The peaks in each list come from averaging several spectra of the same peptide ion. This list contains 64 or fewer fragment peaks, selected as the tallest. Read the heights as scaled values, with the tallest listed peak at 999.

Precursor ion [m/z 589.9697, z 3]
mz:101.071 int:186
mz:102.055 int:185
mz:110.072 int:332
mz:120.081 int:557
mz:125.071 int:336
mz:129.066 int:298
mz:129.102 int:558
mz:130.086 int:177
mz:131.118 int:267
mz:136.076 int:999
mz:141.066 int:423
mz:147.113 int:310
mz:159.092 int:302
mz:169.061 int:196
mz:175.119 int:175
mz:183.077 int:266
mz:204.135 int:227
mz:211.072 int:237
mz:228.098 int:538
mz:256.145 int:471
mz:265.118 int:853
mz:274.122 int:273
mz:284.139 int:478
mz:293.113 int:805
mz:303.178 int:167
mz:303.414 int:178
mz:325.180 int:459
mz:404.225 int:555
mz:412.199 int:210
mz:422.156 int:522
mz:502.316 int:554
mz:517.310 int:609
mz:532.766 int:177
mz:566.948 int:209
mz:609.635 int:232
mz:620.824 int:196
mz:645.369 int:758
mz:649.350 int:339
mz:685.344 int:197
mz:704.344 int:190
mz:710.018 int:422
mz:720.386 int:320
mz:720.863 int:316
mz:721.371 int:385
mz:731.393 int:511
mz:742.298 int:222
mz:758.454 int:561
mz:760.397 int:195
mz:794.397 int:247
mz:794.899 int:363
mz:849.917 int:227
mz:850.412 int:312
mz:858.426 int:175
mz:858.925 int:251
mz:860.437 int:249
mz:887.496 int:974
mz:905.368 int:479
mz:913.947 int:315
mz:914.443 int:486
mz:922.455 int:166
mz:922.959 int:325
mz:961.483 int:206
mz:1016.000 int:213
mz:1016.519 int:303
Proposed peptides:
1. RVVFM(ox)ASTEGGVEIEK 0.90
Modified residues: oxidation on M5
Intensity explained: 19%
Bonds covered: 7 of 15
Protein: Succinate--CoA ligase [ADP-forming] subunit beta (sucC, P0A836)
Position in protein: 120-135
What each peak is: y_1-H2O 129.102, b_2-NH3^2+ 120.081, b_4 502.316, y_7 731.393, b_5^2+ 325.180, b_5 649.350, b_6 720.386, y_1 147.113, y_8 860.437, y_9 961.483, Imm-E 102.055, y_1-NH3 130.086

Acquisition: The sample was prepared from Escherichia coli. Note that fragmentation was by HCD.